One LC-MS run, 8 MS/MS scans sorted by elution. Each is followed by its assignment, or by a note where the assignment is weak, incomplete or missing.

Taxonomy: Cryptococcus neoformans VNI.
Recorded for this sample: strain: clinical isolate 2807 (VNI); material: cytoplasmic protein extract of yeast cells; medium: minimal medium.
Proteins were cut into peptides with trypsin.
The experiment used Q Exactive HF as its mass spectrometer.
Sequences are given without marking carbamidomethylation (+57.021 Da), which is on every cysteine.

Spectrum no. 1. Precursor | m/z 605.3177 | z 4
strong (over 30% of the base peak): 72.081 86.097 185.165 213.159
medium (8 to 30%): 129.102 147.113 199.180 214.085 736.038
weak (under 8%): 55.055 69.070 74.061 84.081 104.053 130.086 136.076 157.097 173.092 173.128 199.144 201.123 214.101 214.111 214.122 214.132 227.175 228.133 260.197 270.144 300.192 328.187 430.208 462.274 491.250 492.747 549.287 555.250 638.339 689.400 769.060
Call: IVSSIEQKEESKGNEAQVAMIK [90%]
Assigned peaks: y1 at 147.113, y1^2 at 74.061, y2 at 260.197, y4 at 462.274, y6 at 689.400, y12^2 at 638.339, y20^3 at 736.038, y21^3 at 769.060, b2 at 213.159, b3 at 300.192, y1-H2O at 129.102, y1-NH3 at 130.086, a2 at 185.165, internal SI-CO at 173.128, internal SI at 201.123, internal QV at 228.133, internal QVAM at 430.208, imm V at 72.081, imm K-NH3 at 84.081, imm L/I at 86.097, imm M at 104.053

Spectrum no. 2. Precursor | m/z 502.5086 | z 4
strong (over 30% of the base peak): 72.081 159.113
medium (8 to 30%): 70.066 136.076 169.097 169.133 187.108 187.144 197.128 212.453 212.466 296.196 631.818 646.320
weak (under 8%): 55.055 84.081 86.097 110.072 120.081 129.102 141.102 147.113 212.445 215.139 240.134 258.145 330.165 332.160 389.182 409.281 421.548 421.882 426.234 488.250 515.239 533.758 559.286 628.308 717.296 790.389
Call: SVAPAYGVPVVLHSDHCAK [99%]
Assigned peaks: y1 at 147.113, y4 at 515.239, y6 at 717.296, y9^2 at 533.758, y11^2 at 631.818, y11^3 at 421.548, b2 at 187.108, b3 at 258.145, b5 at 426.234, b7 at 646.320, y1-H2O at 129.102, b2-H2O at 169.097, b3-H2O at 240.134, b7-H2O at 628.308, a2 at 159.113, internal VP-CO at 169.133, internal VP at 197.128, internal VPV at 296.196, internal PAY at 332.160, internal PAYG at 389.182, internal PVVL at 409.281, internal PAYGV at 488.250, imm P at 70.066, imm V at 72.081, imm K-NH3 at 84.081, imm L/I at 86.097, imm H at 110.072, imm Y at 136.076

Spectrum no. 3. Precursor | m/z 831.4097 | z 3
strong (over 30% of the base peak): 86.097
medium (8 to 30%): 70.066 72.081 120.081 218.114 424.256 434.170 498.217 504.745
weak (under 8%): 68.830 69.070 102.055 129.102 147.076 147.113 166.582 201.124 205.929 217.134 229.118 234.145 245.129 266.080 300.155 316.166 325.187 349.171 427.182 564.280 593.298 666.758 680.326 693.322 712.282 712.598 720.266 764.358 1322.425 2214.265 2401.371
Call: AGPVVTDNGNFIIDAPFAEELM(ox)R [90%]
Assigned peaks: y4 at 564.280, y5 at 693.322, y6 at 764.358, y8^2 at 504.745, b4 at 325.187, b5 at 424.256, internal VT at 201.124, internal PF-CO at 217.134, internal ID at 229.118, internal PF at 245.129, internal IDA at 300.155, internal APF at 316.166, imm P at 70.066, imm V at 72.081, imm L/I at 86.097, imm E at 102.055, imm F at 120.081

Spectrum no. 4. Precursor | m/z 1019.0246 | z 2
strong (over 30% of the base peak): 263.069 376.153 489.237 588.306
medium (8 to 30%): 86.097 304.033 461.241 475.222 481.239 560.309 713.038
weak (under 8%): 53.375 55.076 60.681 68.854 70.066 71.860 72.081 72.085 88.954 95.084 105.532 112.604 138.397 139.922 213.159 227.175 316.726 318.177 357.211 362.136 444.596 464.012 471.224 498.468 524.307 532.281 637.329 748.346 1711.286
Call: DM(ox)IIVPEMIGSVVGVYNGK [90%]
Assigned peaks: y3 at 318.177, y4 at 481.239, y6 at 637.329, b2 at 263.069, b3 at 376.153, b4 at 489.237, b5 at 588.306, b4-H2O at 471.224, b5-CH4SO at 524.307, a4 at 461.241, a5 at 560.309, internal IV at 213.159, internal II at 227.175, internal IGSV at 357.211, imm P at 70.066, imm V at 72.081, imm L/I at 86.097

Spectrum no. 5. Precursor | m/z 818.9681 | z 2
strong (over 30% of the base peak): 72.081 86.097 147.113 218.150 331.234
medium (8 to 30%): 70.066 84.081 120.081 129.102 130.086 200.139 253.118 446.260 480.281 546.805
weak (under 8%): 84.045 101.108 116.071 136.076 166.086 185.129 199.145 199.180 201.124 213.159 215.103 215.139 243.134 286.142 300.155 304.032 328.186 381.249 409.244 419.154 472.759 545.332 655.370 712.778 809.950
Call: (pyro)-QLALALRDEVVDLAK [99%]
Assigned peaks: y1 at 147.113, y2 at 218.150, y3 at 331.234, y4 at 446.260, y5 at 545.332, b4 at 409.244, b5 at 480.281, b10^2 at 546.805, y1-H2O at 129.102, y1-NH3 at 130.086, y2-H2O at 200.139, y2-NH3 at 201.124, a1 at 84.045, a4 at 381.249, internal LA at 185.129, internal VV at 199.145, internal VD at 215.103, internal DLA at 300.155, internal EVV at 328.186, imm V at 72.081, imm K-NH3 at 84.081, imm L/I at 86.097, imm K at 101.108

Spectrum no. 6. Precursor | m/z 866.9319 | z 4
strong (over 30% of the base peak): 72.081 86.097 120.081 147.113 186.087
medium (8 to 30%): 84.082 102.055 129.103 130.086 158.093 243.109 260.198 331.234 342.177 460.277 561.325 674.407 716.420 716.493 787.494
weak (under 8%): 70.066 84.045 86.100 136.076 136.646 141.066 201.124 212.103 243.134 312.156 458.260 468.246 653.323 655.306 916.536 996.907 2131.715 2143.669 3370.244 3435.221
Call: KYGIDAANVGDEGGFAPNVSGAEESLELLTEAIK [60%]
Assigned peaks: y1 at 147.113, y2 at 260.198, y3 at 331.234, y4 at 460.277, y5 at 561.325, y6 at 674.407, y7 at 787.494, y8 at 916.536, y1-H2O at 129.103, y1-NH3 at 130.086, internal AN-CO at 158.093, internal AN at 186.087, internal SL at 201.124, internal PN at 212.103, internal LE at 243.134, internal ANVG at 342.177, imm P at 70.066, imm V at 72.081, imm E-H2O at 84.045, imm K-NH3 at 84.082, imm L/I at 86.097, imm E at 102.055, imm F at 120.081, imm Y at 136.076

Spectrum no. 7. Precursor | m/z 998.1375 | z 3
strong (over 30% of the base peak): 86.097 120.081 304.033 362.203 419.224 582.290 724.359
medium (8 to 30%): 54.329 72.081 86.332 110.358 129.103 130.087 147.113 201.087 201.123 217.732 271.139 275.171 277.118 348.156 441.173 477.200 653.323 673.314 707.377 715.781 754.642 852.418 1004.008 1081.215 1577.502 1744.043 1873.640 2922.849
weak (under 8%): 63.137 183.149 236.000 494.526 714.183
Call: DGAGSATLSM(ox)AQAGAEFAEFVLQAAYGSQK [90%]
Assigned peaks: y1 at 147.113, y2 at 275.171, y3 at 362.203, y4 at 419.224, y5 at 582.290, y6 at 653.323, y7 at 724.359, y8 at 852.418, b8 at 673.314, y1-H2O at 129.103, y1-NH3 at 130.087, b6-H2O at 441.173, internal AE at 201.087, internal LS at 201.123, internal AQA at 271.139, internal EF at 277.118, internal LSM(ox) at 348.156, internal EFAE at 477.200, imm V at 72.081, imm L/I at 86.097, imm F at 120.081

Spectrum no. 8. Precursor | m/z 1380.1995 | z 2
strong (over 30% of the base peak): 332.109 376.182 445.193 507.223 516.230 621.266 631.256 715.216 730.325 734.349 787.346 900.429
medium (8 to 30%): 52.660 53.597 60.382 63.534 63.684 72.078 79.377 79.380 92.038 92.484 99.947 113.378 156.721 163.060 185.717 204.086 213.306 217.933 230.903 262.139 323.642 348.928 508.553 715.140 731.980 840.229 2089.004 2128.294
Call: (ac)-SSDLADVGLIGLAVM(ox)GQNLILNMNDK [90%]
Assigned peaks: y2 at 262.139, y3 at 376.182, y4 at 507.223, y5 at 621.266, y6 at 734.349, b3 at 332.109, b4 at 445.193, b5 at 516.230, b6 at 631.256, b7 at 730.325, b8 at 787.346, b9 at 900.429